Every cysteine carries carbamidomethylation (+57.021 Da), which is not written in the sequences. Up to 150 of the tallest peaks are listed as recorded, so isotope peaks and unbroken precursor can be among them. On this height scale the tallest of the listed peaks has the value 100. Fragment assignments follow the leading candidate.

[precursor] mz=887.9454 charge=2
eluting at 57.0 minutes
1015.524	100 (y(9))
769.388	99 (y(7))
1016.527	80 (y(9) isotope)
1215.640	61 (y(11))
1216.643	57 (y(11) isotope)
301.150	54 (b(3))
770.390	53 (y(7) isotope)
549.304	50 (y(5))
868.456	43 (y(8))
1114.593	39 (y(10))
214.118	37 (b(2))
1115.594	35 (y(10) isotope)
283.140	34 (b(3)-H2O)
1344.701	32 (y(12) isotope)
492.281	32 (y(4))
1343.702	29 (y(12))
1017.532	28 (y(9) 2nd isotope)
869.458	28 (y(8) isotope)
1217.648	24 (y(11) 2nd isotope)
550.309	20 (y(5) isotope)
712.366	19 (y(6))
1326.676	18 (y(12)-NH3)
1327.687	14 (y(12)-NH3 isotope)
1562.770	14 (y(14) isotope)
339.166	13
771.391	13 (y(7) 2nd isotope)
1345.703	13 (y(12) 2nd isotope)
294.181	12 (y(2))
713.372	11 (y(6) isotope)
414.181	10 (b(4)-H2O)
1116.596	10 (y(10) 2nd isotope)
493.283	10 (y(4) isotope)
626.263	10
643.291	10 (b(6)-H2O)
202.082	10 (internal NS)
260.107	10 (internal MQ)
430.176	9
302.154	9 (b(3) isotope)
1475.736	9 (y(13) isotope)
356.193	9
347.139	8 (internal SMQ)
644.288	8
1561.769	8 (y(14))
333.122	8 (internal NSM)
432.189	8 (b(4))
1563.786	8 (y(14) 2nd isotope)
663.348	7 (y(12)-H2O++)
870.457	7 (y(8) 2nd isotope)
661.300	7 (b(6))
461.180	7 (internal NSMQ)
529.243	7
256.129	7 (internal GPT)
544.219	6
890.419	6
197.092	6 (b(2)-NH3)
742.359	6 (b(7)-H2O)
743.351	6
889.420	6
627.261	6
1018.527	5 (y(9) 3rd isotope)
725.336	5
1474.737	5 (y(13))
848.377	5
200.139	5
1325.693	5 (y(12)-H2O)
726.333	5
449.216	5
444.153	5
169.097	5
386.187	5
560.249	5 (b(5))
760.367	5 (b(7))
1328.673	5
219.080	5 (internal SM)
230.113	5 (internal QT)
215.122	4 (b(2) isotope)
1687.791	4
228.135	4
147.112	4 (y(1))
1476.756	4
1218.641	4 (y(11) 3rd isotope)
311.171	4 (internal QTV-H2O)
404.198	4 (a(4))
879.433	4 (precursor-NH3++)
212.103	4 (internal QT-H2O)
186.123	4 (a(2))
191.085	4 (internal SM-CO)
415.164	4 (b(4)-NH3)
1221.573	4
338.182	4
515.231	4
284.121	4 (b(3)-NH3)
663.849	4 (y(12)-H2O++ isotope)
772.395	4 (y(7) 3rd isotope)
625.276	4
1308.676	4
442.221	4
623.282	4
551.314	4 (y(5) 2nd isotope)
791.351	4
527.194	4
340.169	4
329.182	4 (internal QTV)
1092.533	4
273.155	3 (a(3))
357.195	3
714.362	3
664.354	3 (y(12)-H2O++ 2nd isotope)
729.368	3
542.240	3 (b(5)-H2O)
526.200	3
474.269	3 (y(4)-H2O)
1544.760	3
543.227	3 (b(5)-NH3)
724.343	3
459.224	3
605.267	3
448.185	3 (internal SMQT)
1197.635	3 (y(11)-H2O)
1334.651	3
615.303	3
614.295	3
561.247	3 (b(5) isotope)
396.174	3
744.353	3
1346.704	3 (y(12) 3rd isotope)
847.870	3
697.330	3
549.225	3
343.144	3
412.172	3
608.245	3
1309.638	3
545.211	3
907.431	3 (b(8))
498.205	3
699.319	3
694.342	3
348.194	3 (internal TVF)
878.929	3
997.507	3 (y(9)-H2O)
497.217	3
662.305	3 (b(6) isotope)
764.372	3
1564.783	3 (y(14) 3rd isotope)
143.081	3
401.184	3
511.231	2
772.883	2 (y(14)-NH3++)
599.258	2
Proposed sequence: VNSMQTVFVGYGPTFK, 99%
Chemical formula: C82H123N19O23S
Matched intensity: 83%
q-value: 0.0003
Source protein: Autotaxin (Enpp2, Q9R1E6)
Species: Mus musculus

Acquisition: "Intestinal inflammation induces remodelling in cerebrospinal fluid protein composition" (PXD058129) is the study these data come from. Organism: Mus musculus. Sample details: material: cerebrospinal fluid; extract: ENRICH-iST bead enrichment. Protein digestion was performed with trypsin. Which instrument? Q Exactive.